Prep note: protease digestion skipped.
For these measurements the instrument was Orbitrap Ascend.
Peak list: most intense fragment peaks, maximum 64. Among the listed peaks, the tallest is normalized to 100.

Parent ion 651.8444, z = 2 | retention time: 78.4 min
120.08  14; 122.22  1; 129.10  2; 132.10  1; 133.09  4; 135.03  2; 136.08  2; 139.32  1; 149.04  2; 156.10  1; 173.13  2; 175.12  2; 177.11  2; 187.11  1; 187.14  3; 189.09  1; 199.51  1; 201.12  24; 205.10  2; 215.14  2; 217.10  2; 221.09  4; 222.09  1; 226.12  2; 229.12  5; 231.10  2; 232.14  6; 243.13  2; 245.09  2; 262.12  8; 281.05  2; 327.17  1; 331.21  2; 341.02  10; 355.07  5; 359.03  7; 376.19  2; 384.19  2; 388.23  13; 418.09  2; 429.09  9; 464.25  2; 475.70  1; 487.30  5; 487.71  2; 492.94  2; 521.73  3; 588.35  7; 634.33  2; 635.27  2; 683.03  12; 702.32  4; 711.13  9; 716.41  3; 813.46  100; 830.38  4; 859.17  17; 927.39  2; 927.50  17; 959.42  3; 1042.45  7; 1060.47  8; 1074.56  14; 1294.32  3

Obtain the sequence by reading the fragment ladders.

A neutral mass of 1301.674 Da follows from the precursor at m/z 651.8444 with charge 2+.

Beginning at water plus a proton (19.018), read the y ions from the C-terminus:
y1 175.12: +156.10 = R
y2 232.14: +57.02 = G
y3 331.21: +99.07 = V
y4 388.23: +57.02 = G
y5 487.30: +99.07 = V
y6 588.35: +101.05 = T
y7 716.41: +128.06 = Q
y8 813.46: +97.05 = P
y9 927.50: +114.04 = N
y10 1074.56: +147.06 = F
MH+ exceeds the last y ion by 228.12, corresponding to a gap, perhaps D + L/I, or E + V

b ladder as read from the N-terminus, with a proton (1.007) as the base:
b2 229.12: +228.11 = a gap, perhaps D + L/I, or E + V, or M + P
b3 376.19: +147.07 = F

Partial sequence: <228.11>FNPQTVGVGR.

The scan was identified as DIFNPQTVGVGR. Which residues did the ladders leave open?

DI accounts for the 228.11 gap (calc. 228.111).
Calculated mass 1301.673 Da; observed 1301.674 Da.

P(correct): 0.99
Marked peaks: 120.08 -> imm. F; 175.12 -> y1; 201.12 -> a2; 226.12 -> int(PQ); 229.12 -> b2; 232.14 -> y2; 262.12 -> int(FN); 327.17 -> int(PQT); 331.21 -> y3; 376.19 -> b3; 388.23 -> y4; 464.25 -> y9++; 487.30 -> y5; 588.35 -> y6; 716.41 -> y7; 813.46 -> y8; 927.50 -> y9; 1074.56 -> y10